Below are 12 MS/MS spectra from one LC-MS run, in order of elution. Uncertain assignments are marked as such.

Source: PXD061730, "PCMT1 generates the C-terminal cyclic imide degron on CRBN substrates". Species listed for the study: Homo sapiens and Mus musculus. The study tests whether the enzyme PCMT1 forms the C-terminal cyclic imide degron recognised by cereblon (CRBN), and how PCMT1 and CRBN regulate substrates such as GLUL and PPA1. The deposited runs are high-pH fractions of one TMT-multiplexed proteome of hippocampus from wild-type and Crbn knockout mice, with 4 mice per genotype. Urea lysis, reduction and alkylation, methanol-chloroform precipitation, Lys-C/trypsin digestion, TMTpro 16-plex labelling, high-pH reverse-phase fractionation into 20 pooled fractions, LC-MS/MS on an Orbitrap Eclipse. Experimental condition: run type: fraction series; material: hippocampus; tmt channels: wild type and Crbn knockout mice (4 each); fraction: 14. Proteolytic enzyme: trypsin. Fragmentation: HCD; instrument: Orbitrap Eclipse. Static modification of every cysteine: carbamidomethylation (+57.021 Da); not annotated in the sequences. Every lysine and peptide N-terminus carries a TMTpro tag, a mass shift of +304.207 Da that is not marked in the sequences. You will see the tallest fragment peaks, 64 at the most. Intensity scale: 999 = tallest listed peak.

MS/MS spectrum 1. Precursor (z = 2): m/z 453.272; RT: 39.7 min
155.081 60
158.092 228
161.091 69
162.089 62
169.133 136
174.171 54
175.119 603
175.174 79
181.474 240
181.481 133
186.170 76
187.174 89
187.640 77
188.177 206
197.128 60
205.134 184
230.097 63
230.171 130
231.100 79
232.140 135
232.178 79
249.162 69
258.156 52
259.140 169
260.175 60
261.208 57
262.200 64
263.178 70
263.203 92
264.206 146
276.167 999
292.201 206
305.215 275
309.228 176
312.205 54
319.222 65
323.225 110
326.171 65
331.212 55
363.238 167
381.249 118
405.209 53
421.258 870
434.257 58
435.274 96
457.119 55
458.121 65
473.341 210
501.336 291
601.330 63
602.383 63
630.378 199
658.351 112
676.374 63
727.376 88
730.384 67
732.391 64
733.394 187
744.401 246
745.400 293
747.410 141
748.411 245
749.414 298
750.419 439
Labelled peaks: none
ID: no peptide assigned

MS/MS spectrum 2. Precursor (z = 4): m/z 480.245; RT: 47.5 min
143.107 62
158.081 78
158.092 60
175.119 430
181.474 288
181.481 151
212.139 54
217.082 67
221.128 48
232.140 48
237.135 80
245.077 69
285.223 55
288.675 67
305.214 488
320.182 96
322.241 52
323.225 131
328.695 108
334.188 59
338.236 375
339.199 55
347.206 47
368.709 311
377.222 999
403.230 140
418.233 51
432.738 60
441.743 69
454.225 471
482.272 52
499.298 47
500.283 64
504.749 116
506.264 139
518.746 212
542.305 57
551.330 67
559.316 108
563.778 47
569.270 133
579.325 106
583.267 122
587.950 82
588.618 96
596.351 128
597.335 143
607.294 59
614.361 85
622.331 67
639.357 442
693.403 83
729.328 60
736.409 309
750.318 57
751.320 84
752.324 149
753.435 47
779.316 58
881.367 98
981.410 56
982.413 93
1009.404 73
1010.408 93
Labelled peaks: 158.092 (y1-NH3); 175.119 (y1); 217.082 (int. ES); 245.077 (int. DE); 288.675 (b2²⁺); 305.214 (cleaved tag); 320.182 (y5-NH3²⁺); 328.695 (y5²⁺); 368.709 (y6-NH3²⁺); 377.222 (y6²⁺); 403.230 (y3); 432.738 (y7-H2O²⁺); 441.743 (y7²⁺); 454.225 (b5²⁺); 482.272 (int. PRVE); 506.264 (y8²⁺); 518.746 (b6²⁺); 542.305 (y4-NH3); 559.316 (b2-NH3); 563.778 (y9²⁺); 579.325 (int. PPRVE); 583.267 (b7²⁺); 607.294 (y10²⁺); 639.357 (y5-NH3); 729.328 (y12²⁺); 736.409 (y6-NH3); 753.435 (y6)
ID: RDESDEEPPRVER, high
Intensity explained: 60% | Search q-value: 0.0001 | Residues whose order the peaks leave open: P9-R10, V11-E12

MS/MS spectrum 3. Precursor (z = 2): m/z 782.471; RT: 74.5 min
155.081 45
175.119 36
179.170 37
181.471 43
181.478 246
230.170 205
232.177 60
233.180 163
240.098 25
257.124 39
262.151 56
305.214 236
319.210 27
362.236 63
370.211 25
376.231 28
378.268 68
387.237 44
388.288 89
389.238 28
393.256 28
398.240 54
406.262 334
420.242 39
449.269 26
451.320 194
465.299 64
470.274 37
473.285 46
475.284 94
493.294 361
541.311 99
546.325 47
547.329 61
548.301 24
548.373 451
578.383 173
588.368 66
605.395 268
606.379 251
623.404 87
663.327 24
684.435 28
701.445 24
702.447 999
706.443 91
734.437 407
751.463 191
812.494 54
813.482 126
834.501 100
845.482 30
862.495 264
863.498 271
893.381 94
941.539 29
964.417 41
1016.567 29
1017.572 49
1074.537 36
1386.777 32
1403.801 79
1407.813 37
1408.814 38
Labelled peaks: 155.081 (int. PG); 257.124 (int. QQ); 305.214 (cleaved tag); 370.211 (int. LQQ); 378.268 (a1); 406.262 (b1); 451.320 (y1); 465.299 (a2); 475.284 (b2-H2O); 493.294 (b2); 548.373 (y2); 578.383 (a3); 588.368 (b3-H2O); 605.395 (y3); 606.379 (b3); 684.435 (y4-H2O); 702.447 (y4); 706.443 (a4); 734.437 (b4); 813.482 (y5-NH3); 834.501 (a5); 862.495 (b5); 863.498 (b5 13C); 941.539 (b6-H2O); 1016.567 (b7)
ID: TSLQQPGPK, high
Intensity explained: 67% | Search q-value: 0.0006 | Protein: Protein piccolo (Pclo, Q9QYX7) | Location: 319-327 | Residues whose order the peaks leave open: none

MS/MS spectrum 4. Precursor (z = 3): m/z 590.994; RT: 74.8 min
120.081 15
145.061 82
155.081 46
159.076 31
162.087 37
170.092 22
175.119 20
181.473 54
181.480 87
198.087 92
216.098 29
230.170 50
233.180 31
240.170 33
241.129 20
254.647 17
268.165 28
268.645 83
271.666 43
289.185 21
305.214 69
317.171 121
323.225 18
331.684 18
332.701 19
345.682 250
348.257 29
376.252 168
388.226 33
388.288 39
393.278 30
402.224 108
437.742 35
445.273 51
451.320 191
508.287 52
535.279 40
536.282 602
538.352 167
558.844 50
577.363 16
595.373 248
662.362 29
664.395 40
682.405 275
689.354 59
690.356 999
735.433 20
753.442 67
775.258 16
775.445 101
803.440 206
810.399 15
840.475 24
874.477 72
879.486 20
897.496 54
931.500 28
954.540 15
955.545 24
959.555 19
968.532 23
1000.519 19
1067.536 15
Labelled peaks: 145.061 (int. GS); 155.081 (int. PG); 159.076 (int. SA); 198.087 (int. AGS-H2O); 216.098 (int. AGS); 268.165 (int. PGL); 289.185 (y3-H2O²⁺); 305.214 (cleaved tag); 332.701 (y4-H2O²⁺); 348.257 (a1); 376.252 (b1); 451.320 (y1); 508.287 (a2); 536.282 (b2); 538.352 (y2); 577.363 (y3-H2O); 595.373 (y3); 662.362 (a4); 664.395 (y4-H2O); 682.405 (y4); 689.354 (y12-H2O²⁺); 690.356 (b4); 735.433 (y5-H2O); 753.442 (y5); 775.445 (a5); 803.440 (b5); 840.475 (y6); 874.477 (b6); 879.486 (y7-H2O); 897.496 (y7); 931.500 (b7); 968.532 (y8); 1000.519 (b8-H2O)
ID: ACPGLAGSASGSK, high
Intensity explained: 74% | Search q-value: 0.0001 | Protein: Protein capicua homolog (Cic, Q924A2) | Location: 7-19 | Residues whose order the peaks leave open: P3-G4

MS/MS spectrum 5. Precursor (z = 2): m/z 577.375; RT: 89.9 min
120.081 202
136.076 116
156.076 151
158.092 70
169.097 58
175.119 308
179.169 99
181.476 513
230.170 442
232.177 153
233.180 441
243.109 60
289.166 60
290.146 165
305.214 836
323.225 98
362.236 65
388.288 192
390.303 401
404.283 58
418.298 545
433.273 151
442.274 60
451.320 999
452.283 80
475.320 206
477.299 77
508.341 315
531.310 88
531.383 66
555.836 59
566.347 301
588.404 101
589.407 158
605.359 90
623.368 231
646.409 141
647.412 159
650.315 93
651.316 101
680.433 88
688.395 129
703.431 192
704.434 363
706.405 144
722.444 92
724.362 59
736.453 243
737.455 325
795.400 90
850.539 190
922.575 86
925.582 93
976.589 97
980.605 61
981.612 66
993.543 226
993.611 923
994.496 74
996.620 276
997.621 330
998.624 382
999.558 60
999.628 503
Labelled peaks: none
ID: unidentified

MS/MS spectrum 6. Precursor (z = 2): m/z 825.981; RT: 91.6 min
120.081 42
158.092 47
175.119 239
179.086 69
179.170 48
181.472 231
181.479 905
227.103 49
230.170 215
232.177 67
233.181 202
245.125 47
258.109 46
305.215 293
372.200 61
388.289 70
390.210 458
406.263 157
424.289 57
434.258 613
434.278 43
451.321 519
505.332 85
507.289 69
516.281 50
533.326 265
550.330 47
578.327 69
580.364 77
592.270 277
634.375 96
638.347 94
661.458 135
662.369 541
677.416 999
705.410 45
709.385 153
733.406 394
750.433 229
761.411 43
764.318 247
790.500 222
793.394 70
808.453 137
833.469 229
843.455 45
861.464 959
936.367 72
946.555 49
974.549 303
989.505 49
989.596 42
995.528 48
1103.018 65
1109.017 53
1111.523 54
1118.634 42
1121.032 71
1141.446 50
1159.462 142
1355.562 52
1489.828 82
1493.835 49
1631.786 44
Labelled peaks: 227.103 (int. PE); 305.215 (cleaved tag); 406.263 (a1); 434.258 (b1); 451.321 (y1); 505.332 (a2); 533.326 (b2); 580.364 (y2); 634.375 (a3); 662.369 (b3); 677.416 (y3); 705.410 (a4); 733.406 (b4); 790.500 (y4); 833.469 (a5); 843.455 (b5-H2O); 861.464 (b5); 946.555 (a6); 974.549 (b6); 989.596 (y6); 1118.634 (y7)
ID: EVEAQLPEK, high
Intensity explained: 53% | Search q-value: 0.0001 | Residues whose order the peaks leave open: none

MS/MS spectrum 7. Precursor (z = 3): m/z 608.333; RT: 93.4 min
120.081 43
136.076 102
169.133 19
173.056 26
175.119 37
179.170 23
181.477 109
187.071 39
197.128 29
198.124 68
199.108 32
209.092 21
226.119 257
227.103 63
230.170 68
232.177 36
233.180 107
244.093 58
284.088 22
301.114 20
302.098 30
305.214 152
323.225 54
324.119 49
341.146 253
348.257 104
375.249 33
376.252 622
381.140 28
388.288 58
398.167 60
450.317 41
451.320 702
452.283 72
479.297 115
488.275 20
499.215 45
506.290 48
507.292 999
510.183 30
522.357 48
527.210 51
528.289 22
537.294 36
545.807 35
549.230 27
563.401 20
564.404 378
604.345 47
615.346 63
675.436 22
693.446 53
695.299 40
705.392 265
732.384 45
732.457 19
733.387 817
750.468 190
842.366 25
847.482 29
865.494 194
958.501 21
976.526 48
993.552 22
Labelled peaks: 173.056 (int. DG); 187.071 (int. GE); 198.124 (int. PQ-CO); 199.108 (int. PE-CO); 209.092 (int. PE-H2O); 226.119 (int. PQ); 227.103 (int. PE); 244.093 (int. QD); 284.088 (int. DGE-H2O); 301.114 (int. QDG); 302.098 (int. DGE); 305.214 (cleaved tag); 341.146 (int. PQD); 348.257 (a1); 376.252 (b1); 398.167 (int. PQDG); 451.320 (y1); 479.297 (a2); 488.275 (y6-H2O²⁺); 507.292 (b2); 527.210 (int. PQDGE); 537.294 (y7-NH3²⁺); 545.807 (y7²⁺); 564.404 (y2); 604.345 (b3); 675.436 (y3-H2O); 693.446 (y3); 705.392 (a4); 732.457 (y4-H2O); 733.387 (b4); 750.468 (y4); 847.482 (y5-H2O); 865.494 (y5); 958.501 (b6); 976.526 (y6-NH3); 993.552 (y6)
ID: AMPEPQDGELK, high
Intensity explained: 82% | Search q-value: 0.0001 | Residues whose order the peaks leave open: none

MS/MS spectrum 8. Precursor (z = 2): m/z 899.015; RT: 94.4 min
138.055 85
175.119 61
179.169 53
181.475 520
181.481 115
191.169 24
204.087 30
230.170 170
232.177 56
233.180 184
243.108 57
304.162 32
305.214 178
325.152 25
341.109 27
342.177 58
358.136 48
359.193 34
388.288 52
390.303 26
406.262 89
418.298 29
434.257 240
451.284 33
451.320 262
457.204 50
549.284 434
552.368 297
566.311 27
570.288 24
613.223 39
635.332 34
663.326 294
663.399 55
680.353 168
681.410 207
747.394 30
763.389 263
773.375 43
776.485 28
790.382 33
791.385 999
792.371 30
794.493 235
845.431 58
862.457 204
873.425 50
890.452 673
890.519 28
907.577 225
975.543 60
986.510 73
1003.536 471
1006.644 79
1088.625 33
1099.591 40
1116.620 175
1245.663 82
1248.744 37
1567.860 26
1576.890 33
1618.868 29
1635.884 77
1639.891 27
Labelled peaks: 243.108 (int. NQ); 305.214 (cleaved tag); 342.177 (int. NQV); 358.136 (int. DNQ); 406.262 (a1); 434.257 (b1); 451.320 (y1); 457.204 (int. DNQV); 549.284 (b2); 552.368 (y2); 635.332 (a3); 663.326 (b3); 663.399 (y3-H2O); 681.410 (y3); 763.389 (a4); 773.375 (b4-H2O); 776.485 (y4-H2O); 791.385 (b4); 794.493 (y4); 862.457 (a5); 873.425 (b5-NH3); 890.452 (b5); 907.577 (y5); 975.543 (a6); 986.510 (b6-NH3); 1003.536 (b6); 1006.644 (y6); 1088.625 (a7); 1099.591 (b7-NH3); 1116.620 (b7); 1245.663 (b8); 1248.744 (y8)
ID: EDNQVLLETK, high
Intensity explained: 74% | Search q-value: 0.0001 | Residues whose order the peaks leave open: none

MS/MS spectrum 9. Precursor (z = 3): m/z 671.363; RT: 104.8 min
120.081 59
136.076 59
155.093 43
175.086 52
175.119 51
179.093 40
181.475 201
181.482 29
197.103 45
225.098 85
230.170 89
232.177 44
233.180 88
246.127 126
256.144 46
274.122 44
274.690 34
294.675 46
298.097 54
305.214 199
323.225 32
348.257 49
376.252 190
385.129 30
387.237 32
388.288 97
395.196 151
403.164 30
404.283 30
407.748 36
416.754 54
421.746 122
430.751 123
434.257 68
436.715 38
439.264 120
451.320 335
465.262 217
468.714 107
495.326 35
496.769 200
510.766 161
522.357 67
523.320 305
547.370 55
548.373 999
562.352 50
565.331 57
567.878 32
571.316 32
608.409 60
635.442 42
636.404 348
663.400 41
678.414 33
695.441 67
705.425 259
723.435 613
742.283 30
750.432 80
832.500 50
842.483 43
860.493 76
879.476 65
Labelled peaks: 120.081 (Imm-F); 197.103 (int. SH-CO); 225.098 (int. SH); 246.127 (int. CL-CO); 274.122 (int. CL); 274.690 (y2²⁺); 298.097 (int. HC); 305.214 (cleaved tag); 348.257 (a1); 376.252 (b1); 385.129 (int. SHC); 403.164 (int. CLE); 421.746 (b5-H2O²⁺); 430.751 (b5²⁺); 451.320 (y1); 495.326 (a2); 510.766 (b6²⁺); 523.320 (b2); 548.373 (y2); 608.409 (a3); 636.404 (b3); 663.400 (y3); 695.441 (a4); 705.425 (b4-H2O); 723.435 (b4); 750.432 (y4); 832.500 (a5); 842.483 (b5-H2O); 860.493 (b5); 879.476 (y5)
ID: AFLSHCLESDPK, high
Intensity explained: 67% | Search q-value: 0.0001 | Residues whose order the peaks leave open: none

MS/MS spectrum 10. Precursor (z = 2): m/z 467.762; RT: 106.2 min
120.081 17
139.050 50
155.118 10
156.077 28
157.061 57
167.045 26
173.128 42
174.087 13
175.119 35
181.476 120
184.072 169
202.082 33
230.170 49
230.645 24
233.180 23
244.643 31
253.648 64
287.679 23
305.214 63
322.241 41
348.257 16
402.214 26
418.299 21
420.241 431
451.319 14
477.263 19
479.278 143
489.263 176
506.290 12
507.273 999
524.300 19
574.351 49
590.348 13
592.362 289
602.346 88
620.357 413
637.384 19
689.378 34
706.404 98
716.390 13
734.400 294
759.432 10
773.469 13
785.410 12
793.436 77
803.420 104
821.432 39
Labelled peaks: none
ID: unidentified

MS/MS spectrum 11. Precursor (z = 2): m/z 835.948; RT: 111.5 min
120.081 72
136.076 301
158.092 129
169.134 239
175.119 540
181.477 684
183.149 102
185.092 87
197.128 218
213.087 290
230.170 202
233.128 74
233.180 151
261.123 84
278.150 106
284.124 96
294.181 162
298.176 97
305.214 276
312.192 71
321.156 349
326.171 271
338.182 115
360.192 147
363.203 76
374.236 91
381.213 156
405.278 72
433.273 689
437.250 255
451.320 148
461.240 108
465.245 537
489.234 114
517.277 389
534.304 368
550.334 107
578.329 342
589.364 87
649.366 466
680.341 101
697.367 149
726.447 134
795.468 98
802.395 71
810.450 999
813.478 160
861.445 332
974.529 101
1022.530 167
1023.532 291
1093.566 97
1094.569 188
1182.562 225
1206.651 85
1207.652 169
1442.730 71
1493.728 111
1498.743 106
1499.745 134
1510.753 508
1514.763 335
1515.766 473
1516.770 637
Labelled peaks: 136.076 (Imm-Y); 158.092 (y1-NH3); 169.134 (int. PV-CO); 175.119 (y1); 185.092 (int. PD-CO); 197.128 (int. PV); 213.087 (int. PD); 233.128 (int. YP-CO); 261.123 (int. YP); 284.124 (int. APD); 305.214 (cleaved tag); 321.156 (y2-NH3); 326.171 (int. PDI); 338.182 (y2); 360.192 (int. YPV); 437.250 (y3); 465.245 (b1); 489.234 (int. PDIY); 517.277 (y4-NH3); 534.304 (y4); 550.334 (a2); 578.329 (b2); 649.366 (b3); 680.341 (y5-NH3); 697.367 (y5); 810.450 (y6); 861.445 (b5); 974.529 (b6); 1022.530 (y8); 1093.566 (y9); 1206.651 (y10)
ID: CLAPDIYPVYR, high
Intensity explained: 54% | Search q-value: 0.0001 | Residues whose order the peaks leave open: P4-D5

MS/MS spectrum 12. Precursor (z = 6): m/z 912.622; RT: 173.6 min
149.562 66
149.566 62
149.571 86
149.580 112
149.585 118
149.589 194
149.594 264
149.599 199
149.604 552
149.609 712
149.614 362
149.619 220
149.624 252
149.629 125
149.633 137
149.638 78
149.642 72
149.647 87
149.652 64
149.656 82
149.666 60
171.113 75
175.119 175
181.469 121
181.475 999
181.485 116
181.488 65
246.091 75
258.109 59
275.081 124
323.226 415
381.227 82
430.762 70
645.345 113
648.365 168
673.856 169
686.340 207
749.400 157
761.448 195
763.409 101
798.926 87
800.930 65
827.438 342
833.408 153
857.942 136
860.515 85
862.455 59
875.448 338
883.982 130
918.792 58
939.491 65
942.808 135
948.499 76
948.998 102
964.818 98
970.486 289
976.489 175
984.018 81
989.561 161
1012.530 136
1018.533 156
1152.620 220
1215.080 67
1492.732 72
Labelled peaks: none
ID: unassigned